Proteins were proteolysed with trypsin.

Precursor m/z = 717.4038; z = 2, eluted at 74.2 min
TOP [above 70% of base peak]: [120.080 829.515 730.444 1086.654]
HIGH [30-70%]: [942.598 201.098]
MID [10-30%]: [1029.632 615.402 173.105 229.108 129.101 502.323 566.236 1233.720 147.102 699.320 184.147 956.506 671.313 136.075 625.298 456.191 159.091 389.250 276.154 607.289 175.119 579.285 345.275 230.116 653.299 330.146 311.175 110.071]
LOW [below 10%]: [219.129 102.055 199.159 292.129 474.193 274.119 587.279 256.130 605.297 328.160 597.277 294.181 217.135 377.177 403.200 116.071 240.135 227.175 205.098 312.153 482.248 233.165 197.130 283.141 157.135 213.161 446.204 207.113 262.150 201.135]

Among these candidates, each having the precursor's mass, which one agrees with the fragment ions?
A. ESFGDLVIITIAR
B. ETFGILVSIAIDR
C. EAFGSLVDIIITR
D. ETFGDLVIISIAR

Result: C, EAFGSLVDIIITR. The counts of b and y ions that match are 1 for A, 1 for B, 9 for C and 1 for D.

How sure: 0.99
Labelled peaks:
| m/z | ion |
|---|---|
| 102.055 | a1 |
| 120.080 | immonium F |
| 175.119 | y1 |
| 205.098 | internal FG |
| 213.161 | internal LV |
| 227.175 | internal II |
| 274.119 | internal FGS-H2O |
| 292.129 | internal FGS |
| 330.146 | b3-H2O |
| 389.250 | y3 |
| 474.193 | b5-H2O |
| 587.279 | b6-H2O |
| 605.297 | b6 |
| 730.444 | y6 |
| 829.515 | y7 |
| 942.598 | y8 |
| 1029.632 | y9 |
| 1086.654 | y10 |
| 1233.720 | y11 |